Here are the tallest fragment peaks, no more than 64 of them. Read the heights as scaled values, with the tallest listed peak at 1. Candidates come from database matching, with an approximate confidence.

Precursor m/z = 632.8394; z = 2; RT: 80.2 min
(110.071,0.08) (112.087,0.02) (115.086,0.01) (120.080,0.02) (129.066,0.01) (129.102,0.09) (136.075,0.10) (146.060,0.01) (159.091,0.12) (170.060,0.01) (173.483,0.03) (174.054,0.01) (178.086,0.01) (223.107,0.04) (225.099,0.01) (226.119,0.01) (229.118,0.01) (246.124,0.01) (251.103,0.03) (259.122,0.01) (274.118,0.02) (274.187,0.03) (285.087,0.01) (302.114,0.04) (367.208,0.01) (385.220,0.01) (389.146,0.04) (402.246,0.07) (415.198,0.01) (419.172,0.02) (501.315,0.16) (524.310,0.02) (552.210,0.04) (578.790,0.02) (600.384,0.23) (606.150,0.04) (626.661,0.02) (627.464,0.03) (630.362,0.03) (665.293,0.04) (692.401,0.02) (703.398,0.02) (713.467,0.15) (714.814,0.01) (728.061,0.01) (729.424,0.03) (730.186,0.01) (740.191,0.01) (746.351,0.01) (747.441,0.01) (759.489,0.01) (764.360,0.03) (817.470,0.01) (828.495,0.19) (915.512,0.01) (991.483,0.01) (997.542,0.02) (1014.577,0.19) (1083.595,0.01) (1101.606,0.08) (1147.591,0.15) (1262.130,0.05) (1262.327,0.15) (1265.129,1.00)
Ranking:
1) YSWDIVVQRV (0.99)
Monoisotopic mass: 1263.6612 Da; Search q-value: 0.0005; Taxon: Homo sapiens; Neutral mass: 1263.664 Da
Assigned peaks: 112.087 -> Imm-R-NH3 | 136.075 -> Imm-Y | 159.091 -> Imm-W | 223.107 -> a2 | 229.118 -> internal-DI | 246.124 -> internal-SW-CO | 251.103 -> b2 | 274.118 -> internal-SW | 274.187 -> y2 | 302.114 -> internal-WD | 385.220 -> y3-NH3 | 389.146 -> internal-SWD | 402.246 -> y3 | 415.198 -> internal-WDI | 419.172 -> b3-H2O | 501.315 -> y4 | 552.210 -> b4 | 600.384 -> y5 | 665.293 -> b5 | 713.467 -> y6 | 746.351 -> b6-H2O | 764.360 -> b6 | 828.495 -> y7 | 991.483 -> b8 | 997.542 -> y8-NH3 | 1014.577 -> y8 | 1083.595 -> y9-H2O | 1101.606 -> y9 | 1147.591 -> b9

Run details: The sample was prepared from Homo sapiens. Recorded for this sample: run type: fraction series; strain: SK-N-MC expressing HLA-A*02:01; material: cells; health: Ewing sarcoma; treatment: untreated; extract: HLA class I peptides (bb7.2 immunoprecipitation); fraction: 9. The samples were not digested with a protease. Mass spectrometer used: Orbitrap Fusion.